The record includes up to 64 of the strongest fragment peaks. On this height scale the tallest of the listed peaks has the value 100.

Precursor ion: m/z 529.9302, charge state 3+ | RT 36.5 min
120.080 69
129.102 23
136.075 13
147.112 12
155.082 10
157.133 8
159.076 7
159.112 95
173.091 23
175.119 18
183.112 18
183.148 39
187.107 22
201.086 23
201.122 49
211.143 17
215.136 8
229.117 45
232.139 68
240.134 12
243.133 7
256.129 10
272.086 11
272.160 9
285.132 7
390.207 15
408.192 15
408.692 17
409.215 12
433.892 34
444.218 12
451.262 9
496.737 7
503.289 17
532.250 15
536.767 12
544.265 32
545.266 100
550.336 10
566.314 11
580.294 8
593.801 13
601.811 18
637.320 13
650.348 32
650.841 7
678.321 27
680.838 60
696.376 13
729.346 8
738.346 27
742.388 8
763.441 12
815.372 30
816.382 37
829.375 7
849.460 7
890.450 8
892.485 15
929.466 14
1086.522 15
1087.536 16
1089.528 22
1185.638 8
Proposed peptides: {"LDSSVSALHFSPDGR": "99%"}
Molecular formula: C68H106N20O24; Calculated monoisotopic mass: 1586.7689 Da; Explained intensity: 27%; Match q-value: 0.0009; Neutral mass: 1586.769 Da; Residues the ladder does not order: L1-D2, S3-V5, S6-L8, F10-S11, P12-D13
Fragment matches: Imm-F 120.080, y1 175.119, a2 201.122, b2 229.117, y2 232.139, internal-SAL 272.160, y7(2+) 408.192, internal-SALH 409.215, y4 444.218, y6 678.321, y14-NH3(2+) 729.346, y7 815.372, y10 1086.522

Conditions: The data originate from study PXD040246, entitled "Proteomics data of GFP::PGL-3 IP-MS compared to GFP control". Sampled organism(s): Caenorhabditis elegans. Recorded for this sample: material: embryos; treatment: heat stress (26 °C); extract: GFP-Trap immunoprecipitation. Digestion was done with trypsin. Tandem mass spectra were obtained on Orbitrap Exploris 480 by means of HCD fragmentation.